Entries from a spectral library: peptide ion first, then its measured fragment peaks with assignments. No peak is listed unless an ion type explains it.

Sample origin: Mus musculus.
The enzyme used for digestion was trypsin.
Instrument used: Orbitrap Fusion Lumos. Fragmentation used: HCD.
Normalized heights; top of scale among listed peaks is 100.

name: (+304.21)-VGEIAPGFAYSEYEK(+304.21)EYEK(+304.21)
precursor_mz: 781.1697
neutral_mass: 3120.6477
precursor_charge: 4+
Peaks
120.081 15 immonium F
136.076 16 immonium Y
155.081 17 int(PG)
169.097 6 int(AP)
302.149 21 int(PGF)
305.214 20 cleaved tag
373.187 17 int(APGF)
404.284 14 b1
451.320 36 y1
461.303 6 b2
536.253 6 int(PGFAY)
562.355 12 a3
580.361 21 y2
590.346 57 b3
652.892 9 y5^2+
653.389 9 y5^2+ iso1
703.431 53 b4
708.405 8 y6-H2O^2+
717.411 15 y6^2+
743.423 14 y3
774.469 100 b5
798.945 15 y7^2+
872.470 7 y4
906.981 18 y9^2+
928.546 13 b7
988.514 15 y10^2+
1024.034 9 y11^2+
1024.532 16 y11^2+ iso1
1146.659 8 b9
Probability correct: 0.99